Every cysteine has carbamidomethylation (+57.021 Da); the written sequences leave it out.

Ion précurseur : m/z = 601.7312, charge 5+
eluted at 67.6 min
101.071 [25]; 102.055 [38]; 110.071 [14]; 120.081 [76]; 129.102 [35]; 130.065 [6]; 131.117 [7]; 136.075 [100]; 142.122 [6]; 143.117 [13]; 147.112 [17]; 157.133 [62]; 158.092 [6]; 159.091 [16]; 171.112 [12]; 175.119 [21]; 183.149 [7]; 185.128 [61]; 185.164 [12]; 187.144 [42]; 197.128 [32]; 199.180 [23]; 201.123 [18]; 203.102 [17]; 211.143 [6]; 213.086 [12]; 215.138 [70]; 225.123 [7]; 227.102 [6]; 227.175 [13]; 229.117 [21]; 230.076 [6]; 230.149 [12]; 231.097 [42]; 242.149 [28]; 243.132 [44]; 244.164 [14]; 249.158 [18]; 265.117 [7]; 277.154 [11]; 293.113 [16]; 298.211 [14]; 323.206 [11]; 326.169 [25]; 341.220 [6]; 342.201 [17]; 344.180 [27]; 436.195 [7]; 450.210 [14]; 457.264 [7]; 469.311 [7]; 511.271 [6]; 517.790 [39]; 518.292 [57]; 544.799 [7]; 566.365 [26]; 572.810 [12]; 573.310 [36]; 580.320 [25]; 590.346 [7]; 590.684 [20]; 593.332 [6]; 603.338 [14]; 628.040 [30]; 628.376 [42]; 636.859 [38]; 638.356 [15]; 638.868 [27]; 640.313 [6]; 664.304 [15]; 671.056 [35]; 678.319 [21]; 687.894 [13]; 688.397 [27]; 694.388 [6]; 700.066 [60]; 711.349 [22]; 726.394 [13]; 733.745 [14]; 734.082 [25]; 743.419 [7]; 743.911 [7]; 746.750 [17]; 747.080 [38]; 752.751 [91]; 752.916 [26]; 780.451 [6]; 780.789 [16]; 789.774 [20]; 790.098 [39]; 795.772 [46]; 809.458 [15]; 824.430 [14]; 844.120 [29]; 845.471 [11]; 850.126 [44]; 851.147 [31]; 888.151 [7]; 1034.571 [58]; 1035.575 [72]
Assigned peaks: imm. Q at 101.071; imm. E at 102.055; imm. H at 110.071; imm. Y at 136.075; a2 at 187.144; b2-H2O at 197.128; b2 at 215.138; IAG internal at 242.149; b3-H2O at 326.169; b3 at 344.180; b4 at 457.264; y9^2+ at 544.799; y10^2+ at 580.320; y15^3+ at 590.346; y16^3+ at 628.040; y16^3+ isotope at 628.376; y11^2+ at 636.859; y17^3+ at 671.056; y18^3+ at 700.066; y19^3+ at 733.745; y19^3+ isotope at 734.082; y20^3+ at 752.751; y21^3+ at 795.772; y22^3+ at 850.126
Peptide call: ITEIYEGTSEIQRLVIAGHLLRSYRS
Probability: 0.99
Other candidates: none in contention
Mods: none
Chemical formula: C133H218N38O41
Precursor error: +1.8 ppm
Explained intensity: 36%
Bonds covered: 13 of 25
From protein: Short-chain specific acyl-CoA dehydrogenase, mitochondrial (ACADS, P16219)

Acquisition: Source species: Homo sapiens. Sample details: material: ejaculated spermatozoa. How were the ions fragmented? By HCD.